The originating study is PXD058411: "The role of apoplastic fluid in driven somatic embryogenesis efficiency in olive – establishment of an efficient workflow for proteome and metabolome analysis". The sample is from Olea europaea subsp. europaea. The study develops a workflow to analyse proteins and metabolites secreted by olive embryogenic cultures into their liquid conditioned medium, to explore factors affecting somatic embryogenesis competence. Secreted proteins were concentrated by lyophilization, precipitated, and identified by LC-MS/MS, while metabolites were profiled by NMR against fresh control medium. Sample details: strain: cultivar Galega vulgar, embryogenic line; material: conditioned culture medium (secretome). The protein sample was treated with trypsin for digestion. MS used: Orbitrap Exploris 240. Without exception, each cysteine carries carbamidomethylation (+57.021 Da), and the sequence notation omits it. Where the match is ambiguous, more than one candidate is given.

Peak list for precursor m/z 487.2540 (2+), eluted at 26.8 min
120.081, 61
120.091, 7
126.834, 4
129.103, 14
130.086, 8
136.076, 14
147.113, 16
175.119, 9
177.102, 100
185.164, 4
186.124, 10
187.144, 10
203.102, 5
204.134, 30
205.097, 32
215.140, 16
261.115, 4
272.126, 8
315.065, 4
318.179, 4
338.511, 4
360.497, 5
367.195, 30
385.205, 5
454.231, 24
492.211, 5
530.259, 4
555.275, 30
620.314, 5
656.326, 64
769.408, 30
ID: GFITTSYGK
Confidence in the match: confident
Explained intensity: 89%
Bond coverage: 7 of 8
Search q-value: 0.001
Neutral mass: 972.493 Da
Peptide ends: one end was not made by the enzyme
Peak labels:
120.081, 61 F immonium
120.091, 7 ?
126.834, 4 ?
129.103, 14 y1-H2O
130.086, 8 y1-NH3
136.076, 14 Y immonium
147.113, 16 y1
175.119, 9 ?
177.102, 100 a2
185.164, 4 ?
186.124, 10 y2-H2O
187.144, 10 IT-CO internal
203.102, 5 TT internal
204.134, 30 y2
205.097, 32 b2
215.140, 16 IT internal
261.115, 4 ?
272.126, 8 ?
315.065, 4 ?
318.179, 4 b3
338.511, 4 ?
360.497, 5 ?
367.195, 30 y3
385.205, 5 y7 2+
454.231, 24 y4
492.211, 5 ?
530.259, 4 ?
555.275, 30 y5
620.314, 5 ?
656.326, 64 y6
769.408, 30 y7